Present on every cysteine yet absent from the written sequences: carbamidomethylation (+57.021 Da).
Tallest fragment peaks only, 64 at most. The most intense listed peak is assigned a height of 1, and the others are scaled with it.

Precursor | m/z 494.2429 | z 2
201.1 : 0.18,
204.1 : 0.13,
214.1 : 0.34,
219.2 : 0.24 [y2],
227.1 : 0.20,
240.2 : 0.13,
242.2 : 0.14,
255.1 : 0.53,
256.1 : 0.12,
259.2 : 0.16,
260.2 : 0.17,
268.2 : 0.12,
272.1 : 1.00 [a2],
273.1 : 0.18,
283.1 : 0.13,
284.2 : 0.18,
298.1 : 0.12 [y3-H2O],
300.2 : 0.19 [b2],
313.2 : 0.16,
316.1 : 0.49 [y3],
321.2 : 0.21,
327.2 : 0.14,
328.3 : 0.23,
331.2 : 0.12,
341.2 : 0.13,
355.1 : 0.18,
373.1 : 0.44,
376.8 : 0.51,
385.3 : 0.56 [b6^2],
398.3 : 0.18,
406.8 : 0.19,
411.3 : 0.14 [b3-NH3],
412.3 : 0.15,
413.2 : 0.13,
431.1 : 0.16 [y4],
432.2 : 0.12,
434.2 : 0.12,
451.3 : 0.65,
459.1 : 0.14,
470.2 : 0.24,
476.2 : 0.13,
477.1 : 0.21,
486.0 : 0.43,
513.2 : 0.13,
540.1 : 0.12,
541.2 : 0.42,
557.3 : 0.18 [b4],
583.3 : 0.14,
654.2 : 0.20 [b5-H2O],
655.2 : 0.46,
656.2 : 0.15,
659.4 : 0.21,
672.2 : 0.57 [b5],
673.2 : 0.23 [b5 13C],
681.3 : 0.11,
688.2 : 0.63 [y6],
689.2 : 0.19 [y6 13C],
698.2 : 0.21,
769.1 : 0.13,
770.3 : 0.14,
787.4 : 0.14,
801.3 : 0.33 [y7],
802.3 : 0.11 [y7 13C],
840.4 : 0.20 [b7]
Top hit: WIKEDPAE (confidence 99%)
Modified residues: none
Theoretical neutral mass: 986.4709 Da
Precursor mass error: +0.3 ppm
Share of listed intensity explained: 36%
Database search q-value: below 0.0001
Protein match: ABC transporter glutamine-binding protein GlnH (glnH, O34563)
Organism: Bacillus subtilis

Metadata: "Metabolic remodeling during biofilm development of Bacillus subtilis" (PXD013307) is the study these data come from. The analysed material came from Bacillus subtilis subsp. subtilis NCIB 3610 = ATCC 6051 = DSM 10. The sample: strain: NCIB 3610; material: pellicle biofilm cells; time: 32 h. Digestion was done with trypsin. The fragmentation method was HCD. Fragment tolerance: 0.5 m/z.